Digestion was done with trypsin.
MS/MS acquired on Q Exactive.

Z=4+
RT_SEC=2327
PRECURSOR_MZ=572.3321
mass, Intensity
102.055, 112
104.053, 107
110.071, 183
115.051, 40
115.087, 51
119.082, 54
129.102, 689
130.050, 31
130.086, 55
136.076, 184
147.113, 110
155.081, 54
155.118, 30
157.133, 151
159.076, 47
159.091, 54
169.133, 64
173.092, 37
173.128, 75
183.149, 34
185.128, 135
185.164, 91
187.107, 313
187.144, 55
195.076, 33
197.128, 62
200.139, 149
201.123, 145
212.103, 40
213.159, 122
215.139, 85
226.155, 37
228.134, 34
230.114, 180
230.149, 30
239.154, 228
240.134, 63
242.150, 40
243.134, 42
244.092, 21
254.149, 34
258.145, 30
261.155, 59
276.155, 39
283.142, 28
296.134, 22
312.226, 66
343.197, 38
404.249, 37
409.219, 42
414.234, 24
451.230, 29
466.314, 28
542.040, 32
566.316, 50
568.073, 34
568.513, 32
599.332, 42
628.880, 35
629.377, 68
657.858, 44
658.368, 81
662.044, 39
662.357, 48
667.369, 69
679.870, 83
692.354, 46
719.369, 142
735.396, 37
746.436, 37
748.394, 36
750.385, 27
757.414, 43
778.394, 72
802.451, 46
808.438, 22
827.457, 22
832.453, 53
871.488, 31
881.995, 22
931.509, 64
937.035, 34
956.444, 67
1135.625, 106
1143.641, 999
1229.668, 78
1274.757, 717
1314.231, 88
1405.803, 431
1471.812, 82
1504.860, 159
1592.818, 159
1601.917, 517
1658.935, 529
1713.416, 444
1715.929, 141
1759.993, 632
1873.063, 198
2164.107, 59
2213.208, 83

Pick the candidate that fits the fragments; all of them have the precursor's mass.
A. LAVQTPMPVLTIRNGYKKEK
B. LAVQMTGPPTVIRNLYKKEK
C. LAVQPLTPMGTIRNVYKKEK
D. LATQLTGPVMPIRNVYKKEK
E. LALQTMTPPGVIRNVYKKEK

D: LATQLTGPVMPIRNVYKKEK. Matches (b and y ions) = 4 for A, 4 for B, 4 for C, 13 for D and 6 for E.

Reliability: near certain
Annotated peaks:
m/z 102.055: E immonium
m/z 104.053: M immonium
m/z 129.102: y1-H2O
m/z 130.086: y1-NH3
m/z 136.076: Y immonium
m/z 147.113: y1
m/z 157.133: a2
m/z 185.128: b2
m/z 254.149: int. GPV
m/z 258.145: y2-H2O
m/z 276.155: y2
m/z 343.197: int. TQL
m/z 404.249: y3
m/z 414.234: b4
m/z 568.073: p-NH3^4
m/z 628.880: y10-H2O^2
m/z 667.369: b7-H2O
m/z 871.488: y15-H2O^2
m/z 937.035: y16^2
m/z 1274.757: y10
m/z 1405.803: y11
m/z 1504.860: y12
m/z 1601.917: y13
m/z 1658.935: y14
m/z 1759.993: y15
m/z 1873.063: y16